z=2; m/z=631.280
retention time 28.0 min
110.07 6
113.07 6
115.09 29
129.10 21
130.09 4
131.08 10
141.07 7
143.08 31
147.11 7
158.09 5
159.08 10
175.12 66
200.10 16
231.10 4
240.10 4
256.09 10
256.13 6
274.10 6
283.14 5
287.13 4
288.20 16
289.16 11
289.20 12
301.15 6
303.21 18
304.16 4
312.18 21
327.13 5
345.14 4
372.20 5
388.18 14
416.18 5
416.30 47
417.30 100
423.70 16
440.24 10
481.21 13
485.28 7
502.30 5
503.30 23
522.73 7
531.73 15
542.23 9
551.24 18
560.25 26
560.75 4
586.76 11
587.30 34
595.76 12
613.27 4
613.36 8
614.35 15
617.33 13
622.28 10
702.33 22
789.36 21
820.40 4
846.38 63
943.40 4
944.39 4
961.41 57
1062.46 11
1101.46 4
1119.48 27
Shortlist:
1. AAGTDGSDFQHR, 0.99
Modifications: none | Molecular formula: C51H76N18O20 | Share of listed intensity explained: 65% | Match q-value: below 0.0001 | Protein match: Protein jagunal homolog 1 (Jagn1, Q5XKN4) | Observed mass: 1260.545 Da
Identified fragments: imm. H = 110.07, a2 = 115.09, GT-CO internal = 131.08, GT-H2O internal = 141.07, b2 = 143.08, y1-NH3 = 158.09, GT internal = 159.08, y1 = 175.12, b3 = 200.10, GTD-H2O internal = 256.09, GTD internal = 274.10, b4-H2O = 283.14, b4 = 301.15, y2 = 312.18, AGTD internal = 345.14, a5 = 388.18, b5 = 416.18, y7++ = 423.70, y3 = 440.24, y8++ = 481.21, y9-H2O++ = 522.73, y9++ = 531.73, b7-H2O = 542.23, y10-H2O++ = 551.24, y10++ = 560.25, y11-H2O++ = 586.76, y4 = 587.30, y11++ = 595.76, parent-H2O++ = 622.28, y5 = 702.33, y6 = 789.36, y7 = 846.38, y8-H2O = 943.40, y8-NH3 = 944.39, y8 = 961.41, y9 = 1062.46, y10-H2O = 1101.46, y10 = 1119.48

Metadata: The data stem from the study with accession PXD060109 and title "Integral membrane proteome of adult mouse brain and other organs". Source species: Mus musculus. Conditions of this sample: genotype: wild type; material: lung; extract: integral membrane fraction (carbonate-extracted); time: adult. The proteins underwent trypsin digestion.